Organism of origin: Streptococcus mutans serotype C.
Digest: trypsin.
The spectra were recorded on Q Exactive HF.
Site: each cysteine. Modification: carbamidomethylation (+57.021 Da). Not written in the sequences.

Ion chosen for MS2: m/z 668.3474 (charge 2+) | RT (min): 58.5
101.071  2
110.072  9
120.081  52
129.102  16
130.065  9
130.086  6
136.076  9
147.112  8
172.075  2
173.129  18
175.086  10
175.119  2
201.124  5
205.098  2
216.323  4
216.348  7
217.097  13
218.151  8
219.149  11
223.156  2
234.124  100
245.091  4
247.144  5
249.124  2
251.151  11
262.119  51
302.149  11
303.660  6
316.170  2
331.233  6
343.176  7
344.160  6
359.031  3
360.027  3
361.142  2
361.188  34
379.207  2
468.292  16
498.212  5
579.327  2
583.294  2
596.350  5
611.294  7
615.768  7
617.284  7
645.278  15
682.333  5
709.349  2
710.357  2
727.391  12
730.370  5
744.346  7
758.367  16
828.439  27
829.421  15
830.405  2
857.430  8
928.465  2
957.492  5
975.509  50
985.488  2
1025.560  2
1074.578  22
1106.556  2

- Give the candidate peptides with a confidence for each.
  NFVFTMQHLAK 99%

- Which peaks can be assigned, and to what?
  101.071,imm(Q)
110.072,imm(H)
120.081,imm(F)
129.102,y(1)-H2O
130.086,y(1)-NH3
147.112,y(1)
201.124,y(2)-NH3
218.151,y(2)
219.149,int FV-CO
223.156,int HL-CO
234.124,a(2)
245.091,b(2)-NH3
247.144,int FV
249.124,int FT
251.151,int HL
262.119,b(2)
331.233,y(3)
343.176,b(3)-H2O
344.160,b(3)-NH3
361.188,b(3)
379.207,int QHL
468.292,y(4)
498.212,int TMQH
579.327,y(5)-NH3
596.350,y(5)
727.391,y(6)
828.439,y(7)
957.492,y(8)-H2O
975.509,y(8)
1074.578,y(9)

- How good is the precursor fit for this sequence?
  The error is -0.2 ppm relative to the theoretical m/z of 668.3475.

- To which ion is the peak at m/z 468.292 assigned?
  For m/z 468.292, the assignment is y(4): the last 4 residues (HLAK), charge 1+.